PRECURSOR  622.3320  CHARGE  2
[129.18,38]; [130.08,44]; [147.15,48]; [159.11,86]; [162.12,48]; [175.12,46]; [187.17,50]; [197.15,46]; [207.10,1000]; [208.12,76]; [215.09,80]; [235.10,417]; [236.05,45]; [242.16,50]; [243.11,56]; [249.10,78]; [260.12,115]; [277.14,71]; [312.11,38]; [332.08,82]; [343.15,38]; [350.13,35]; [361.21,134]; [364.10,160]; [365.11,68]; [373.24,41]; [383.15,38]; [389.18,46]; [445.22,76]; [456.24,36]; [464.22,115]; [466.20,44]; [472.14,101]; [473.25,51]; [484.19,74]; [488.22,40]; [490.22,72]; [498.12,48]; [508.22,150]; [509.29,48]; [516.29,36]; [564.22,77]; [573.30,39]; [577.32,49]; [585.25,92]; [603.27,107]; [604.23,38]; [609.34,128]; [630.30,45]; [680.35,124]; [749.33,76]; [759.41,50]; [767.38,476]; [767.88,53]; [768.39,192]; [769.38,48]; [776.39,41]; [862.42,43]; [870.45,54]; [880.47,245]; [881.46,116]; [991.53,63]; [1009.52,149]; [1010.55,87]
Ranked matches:
  SFEISATFTLK [0.99]
PTMs: none | Elemental formula: C58H90N12O18 | Theoretical neutral mass: 1242.6496 Da | Cleavages seen: 9 of 10 | Observed mass: 1242.649 Da
Ions assigned:
130.08 → y(1)-NH3
147.15 → y(1)
207.10 → a(2)
235.10 → b(2)
242.16 → y(2)-H2O
243.11 → y(2)-NH3
260.12 → y(2)
343.15 → y(3)-H2O
361.21 → y(3)
364.10 → b(3)
490.22 → y(4)-H2O
508.22 → y(4)
509.29 → y(4) iso1
564.22 → b(5)
609.34 → y(5)
680.35 → y(6)
749.33 → y(7)-H2O
767.38 → y(7)
862.42 → y(8)-H2O
880.47 → y(8)
881.46 → y(8) iso1
991.53 → y(9)-H2O
1009.52 → y(9)
1010.55 → y(9) iso1

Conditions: Sample from Trichodesmium erythraeum IMS101. Sample details: strain: IMS101. Enzymatic digestion was performed using trypsin. Source instrument: Orbitrap Fusion. MS2 resolution: low (0.5 m/z tolerance).